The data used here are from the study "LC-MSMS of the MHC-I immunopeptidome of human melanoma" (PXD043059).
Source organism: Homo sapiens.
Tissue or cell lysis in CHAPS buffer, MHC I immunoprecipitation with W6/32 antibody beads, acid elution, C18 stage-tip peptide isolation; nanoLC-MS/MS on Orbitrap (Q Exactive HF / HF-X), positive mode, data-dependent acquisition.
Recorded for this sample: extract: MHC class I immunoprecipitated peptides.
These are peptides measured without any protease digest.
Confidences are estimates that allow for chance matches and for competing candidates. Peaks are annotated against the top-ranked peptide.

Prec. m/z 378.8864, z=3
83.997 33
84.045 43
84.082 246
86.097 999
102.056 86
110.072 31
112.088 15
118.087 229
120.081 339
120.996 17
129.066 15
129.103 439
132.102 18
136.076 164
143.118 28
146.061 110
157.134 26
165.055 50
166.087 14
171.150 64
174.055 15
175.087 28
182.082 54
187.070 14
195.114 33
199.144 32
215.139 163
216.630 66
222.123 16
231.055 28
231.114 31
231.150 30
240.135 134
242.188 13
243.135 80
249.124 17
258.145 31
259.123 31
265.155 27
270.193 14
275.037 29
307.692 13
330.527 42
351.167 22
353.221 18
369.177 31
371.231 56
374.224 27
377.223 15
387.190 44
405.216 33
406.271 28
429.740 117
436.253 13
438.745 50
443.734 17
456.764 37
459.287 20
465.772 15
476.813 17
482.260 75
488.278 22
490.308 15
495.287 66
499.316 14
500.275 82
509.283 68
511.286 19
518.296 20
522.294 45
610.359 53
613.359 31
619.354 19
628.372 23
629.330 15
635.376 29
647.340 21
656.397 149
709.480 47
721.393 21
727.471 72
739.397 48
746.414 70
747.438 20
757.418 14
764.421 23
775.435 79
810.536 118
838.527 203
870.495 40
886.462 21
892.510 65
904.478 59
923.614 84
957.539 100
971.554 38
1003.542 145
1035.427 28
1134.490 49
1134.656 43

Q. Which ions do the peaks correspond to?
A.
118.087: y1 +V
265.155: y2 +F
522.294: y4 +KE
635.376: y5 +L
764.421: y6 +E
892.510: y7 +K
511.286: y8²⁺ +E
243.135: b2 +LE
371.231: b3 +K
500.275: b4 +E
613.359: b5 +L
870.495: b7 +KE
509.283: b8²⁺ +F
746.414: y6-H2O
1003.542: y8-H2O
353.221: b3-H2O
482.260: b4-H2O
215.139: a2
369.177: internal EKE-H2O
387.190: internal EKE
405.216: internal KEF
518.296: internal LKEF
84.045: imm. E-H2O
84.082: imm. K-NH3
86.097: imm. L/I
102.056: imm. E
120.081: imm. F

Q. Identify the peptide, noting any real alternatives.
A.
#1 LEKELKEFV (99%)